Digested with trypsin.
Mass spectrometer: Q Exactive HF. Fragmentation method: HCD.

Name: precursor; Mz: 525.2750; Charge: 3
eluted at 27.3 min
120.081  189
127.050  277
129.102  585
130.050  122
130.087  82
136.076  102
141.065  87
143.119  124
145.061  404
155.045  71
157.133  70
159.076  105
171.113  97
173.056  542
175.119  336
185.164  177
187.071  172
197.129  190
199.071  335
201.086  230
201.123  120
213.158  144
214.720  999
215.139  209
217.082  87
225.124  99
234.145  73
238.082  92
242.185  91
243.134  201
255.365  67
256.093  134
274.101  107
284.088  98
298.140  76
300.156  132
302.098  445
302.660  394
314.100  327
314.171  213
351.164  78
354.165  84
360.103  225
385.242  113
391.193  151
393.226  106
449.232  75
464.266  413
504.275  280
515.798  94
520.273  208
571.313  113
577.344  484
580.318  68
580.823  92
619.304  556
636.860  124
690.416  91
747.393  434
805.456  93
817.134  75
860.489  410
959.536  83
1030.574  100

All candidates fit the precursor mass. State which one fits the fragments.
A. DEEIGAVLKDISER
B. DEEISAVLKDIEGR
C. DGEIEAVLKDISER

Answer: C
The number of matched b and y ions is 9 for A, 1 for B and 13 for C.

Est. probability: 0.99
Marked peaks:
mz,ion
145.061,a2
155.045,b2-H2O
173.056,b2
175.119,y1
274.101,a3
284.088,b3-H2O
300.156,internal-GEI
302.098,b3
314.171,internal-IEA
391.193,y3
504.275,y4
515.798,y9++
571.313,y10-H2O++
580.318,y10++
580.823,y10++ iso1
619.304,y5
636.860,y11++
747.393,y6
860.489,y7
959.536,y8
1030.574,y9